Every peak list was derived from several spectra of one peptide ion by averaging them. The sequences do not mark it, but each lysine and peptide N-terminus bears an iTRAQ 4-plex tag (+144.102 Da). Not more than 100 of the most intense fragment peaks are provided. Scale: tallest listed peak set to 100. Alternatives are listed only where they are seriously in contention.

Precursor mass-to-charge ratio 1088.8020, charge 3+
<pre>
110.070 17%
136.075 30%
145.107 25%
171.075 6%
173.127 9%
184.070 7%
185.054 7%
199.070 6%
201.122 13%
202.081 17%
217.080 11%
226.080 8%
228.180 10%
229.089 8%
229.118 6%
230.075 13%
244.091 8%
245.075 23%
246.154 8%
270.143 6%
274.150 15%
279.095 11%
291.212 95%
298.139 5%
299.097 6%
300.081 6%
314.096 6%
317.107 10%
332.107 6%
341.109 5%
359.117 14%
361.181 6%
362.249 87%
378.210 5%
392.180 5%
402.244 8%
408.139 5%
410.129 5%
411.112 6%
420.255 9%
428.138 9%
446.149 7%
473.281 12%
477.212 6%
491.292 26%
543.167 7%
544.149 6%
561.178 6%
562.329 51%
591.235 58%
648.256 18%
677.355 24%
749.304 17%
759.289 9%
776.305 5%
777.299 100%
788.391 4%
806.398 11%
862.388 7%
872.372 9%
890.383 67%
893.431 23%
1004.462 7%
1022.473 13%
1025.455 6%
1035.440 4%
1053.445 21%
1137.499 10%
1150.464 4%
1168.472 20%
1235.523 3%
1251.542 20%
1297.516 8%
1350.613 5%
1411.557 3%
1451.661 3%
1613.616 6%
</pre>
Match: ESDDGELYDENSDLSTVNDESEDAEAK
Confidence in the match: 99%
Next best: none
PTMs: only the fixed ones | Elemental formula: C126[13C]6H202N32[15N]2O62 | Share of listed intensity explained: 87% | Bond coverage: 23 of 26 | Residues the ladder does not order: S12-D13, L14-S15
Annotated peaks: 136.08 is immonium Y; 145.11 is cleaved tag; 173.13 is internal LS-CO; 184.07 is internal NS-H2O; 199.07 is internal ES-H2O; 201.12 is internal LS; 202.08 is internal NS; 217.08 is internal ES; 226.08 is internal EN-H2O; 229.12 is internal DL; 230.08 is internal ND; 244.09 is internal EN; 245.08 is internal DE; 274.15 is b_1; 279.10 is internal YD; 291.21 is y_1; 299.10 is internal NSD-H2O; 314.10 is internal DES-H2O; 317.11 is internal NSD; 332.11 is internal DES; 341.11 is internal DEN-H2O; 359.12 is internal DEN; 361.18 is b_2; 362.25 is y_2; 392.18 is internal LYD; 408.14 is internal YDE; 446.15 is internal DENS; 473.28 is y_3-H2O; 491.29 is y_3; 562.33 is y_4; 591.24 is b_4; 648.26 is b_5; 677.36 is y_5; 749.30 is a_6; 759.29 is b_6-H2O; 777.30 is b_6; 788.39 is y_6-H2O; 806.40 is y_6; 862.39 is a_7; 872.37 is b_7-H2O; 890.38 is b_7; 893.43 is y_7; 1004.46 is y_8-H2O; 1022.47 is y_8; 1025.46 is a_8; 1035.44 is b_8-H2O; 1053.45 is b_8; 1137.50 is y_9; 1150.46 is b_9-H2O; 1168.47 is b_9; 1251.54 is y_10; 1297.52 is b_10; 1350.61 is y_11; 1411.56 is b_11; 1451.66 is y_12; 1613.62 is b_13

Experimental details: The biological source of the sample is Plasmodium falciparum. Peptides were fragmented with HCD.